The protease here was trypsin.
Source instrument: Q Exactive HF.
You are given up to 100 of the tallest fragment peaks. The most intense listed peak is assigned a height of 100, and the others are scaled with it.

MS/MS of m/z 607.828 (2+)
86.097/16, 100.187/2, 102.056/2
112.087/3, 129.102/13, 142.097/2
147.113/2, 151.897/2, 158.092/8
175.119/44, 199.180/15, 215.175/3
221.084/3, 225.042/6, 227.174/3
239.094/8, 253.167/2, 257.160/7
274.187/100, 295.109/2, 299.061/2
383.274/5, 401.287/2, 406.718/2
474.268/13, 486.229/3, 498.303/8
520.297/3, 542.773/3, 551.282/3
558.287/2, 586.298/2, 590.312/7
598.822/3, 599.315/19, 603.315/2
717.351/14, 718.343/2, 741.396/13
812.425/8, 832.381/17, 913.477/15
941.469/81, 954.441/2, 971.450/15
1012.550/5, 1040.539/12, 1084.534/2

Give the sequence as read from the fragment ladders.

The uncharged mass of the precursor at m/z 607.828 (2+) is 1213.641 Da.

The y series goes from the C-terminus, and its starting value is water plus a proton (19.018):
y1 175.119: +156.101 = R
y2 274.187: +99.068 = V
y4 474.268: +200.081 = possibly A + E
y5 603.315: +129.047 = E
y6 717.351: +114.036 = N
y7 832.381: +115.030 = D
MH+ - last y ion: 382.27 = unidentified residues

The b ladder begins at 1.007 (a proton) and is read from the N-terminus:
b2 227.174: +226.167 = a mass that would fit L/I + L/I
b3 383.274: +156.100 = R
b4 498.303: +115.029 = D
b6 741.396: +243.093 = possibly D + Q, or E + N, or G + W
b7 812.425: +71.029 = A
b8 941.469: +129.044 = E
b9 1040.539: +99.070 = V
Last b -> MH+ - H2O (whole peptide): 156.10 = R

Partial sequence: <226.167>RDNEAEVR.

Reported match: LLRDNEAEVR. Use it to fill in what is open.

- LL: calculated 226.168, observed 226.167
Whole peptide: calculated 1213.641 Da, measured 1213.641.

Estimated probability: 0.99
Peaks accounted for: 175.119: y1; 274.187: y2; 474.268: y4; 603.315: y5; 717.351: y6; 832.381: y7; 551.282: y9^2; 227.174: b2; 383.274: b3; 498.303: b4; 741.396: b6; 812.425: b7; 406.718: b7^2; 941.469: b8; 1040.539: b9; 158.092: y1-NH3; 257.160: y2-NH3; 971.450: y8-NH3; 486.229: y8-NH3^2; 1084.534: y9-NH3; 542.773: y9-NH3^2; 199.180: a2; 913.477: a8; 598.822: parent-H2O^2; 599.315: parent-NH3^2; 86.097: L/I immonium; 102.056: E immonium; 112.087: R-NH3 immonium